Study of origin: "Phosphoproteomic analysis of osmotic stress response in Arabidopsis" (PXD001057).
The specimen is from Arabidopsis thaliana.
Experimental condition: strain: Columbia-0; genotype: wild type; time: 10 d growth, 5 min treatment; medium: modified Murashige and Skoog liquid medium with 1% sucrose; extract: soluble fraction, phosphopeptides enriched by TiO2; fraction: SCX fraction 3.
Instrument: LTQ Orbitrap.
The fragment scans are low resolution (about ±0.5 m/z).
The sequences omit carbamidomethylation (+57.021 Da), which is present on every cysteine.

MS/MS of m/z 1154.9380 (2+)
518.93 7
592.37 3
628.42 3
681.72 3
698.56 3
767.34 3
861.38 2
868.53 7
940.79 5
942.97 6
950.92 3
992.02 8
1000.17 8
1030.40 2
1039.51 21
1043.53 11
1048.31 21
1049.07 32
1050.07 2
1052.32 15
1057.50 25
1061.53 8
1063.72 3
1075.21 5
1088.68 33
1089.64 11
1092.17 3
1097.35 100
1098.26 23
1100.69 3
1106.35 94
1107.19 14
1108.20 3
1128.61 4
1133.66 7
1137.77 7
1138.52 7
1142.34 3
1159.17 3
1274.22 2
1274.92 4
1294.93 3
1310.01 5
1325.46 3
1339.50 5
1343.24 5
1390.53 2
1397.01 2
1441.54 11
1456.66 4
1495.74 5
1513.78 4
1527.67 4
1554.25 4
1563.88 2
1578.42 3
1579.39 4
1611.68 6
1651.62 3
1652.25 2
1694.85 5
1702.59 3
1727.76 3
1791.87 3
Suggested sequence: NPVTNTAGLS(+79.97)DS(+79.97)STGNDNNDR, 40%; alternatively NPVTNTAGLS(+79.97)DSS(+79.97)TGNDNNDR, 35%; alternatively NPVTNTAGLS(+79.97)DSST(+79.97)GNDNNDR, 20%
Positional isomers that this scan does not fully resolve.
Interpreted peaks under the best match: 1441.54 = y12; 1611.68 = y14; 1000.17 = y18++; 698.56 = b7; 868.53 = b9; 1791.87 = b17; 1061.53 = y10-H3PO4; 1456.66 = y13-H3PO4; 1513.78 = y14-H3PO4; 950.92 = y18-H3PO4++; 1049.07 = y20-H3PO4++; 1052.32 = b11-H3PO4; 1133.66 = b11-NH3; 1106.35 = p-H3PO4++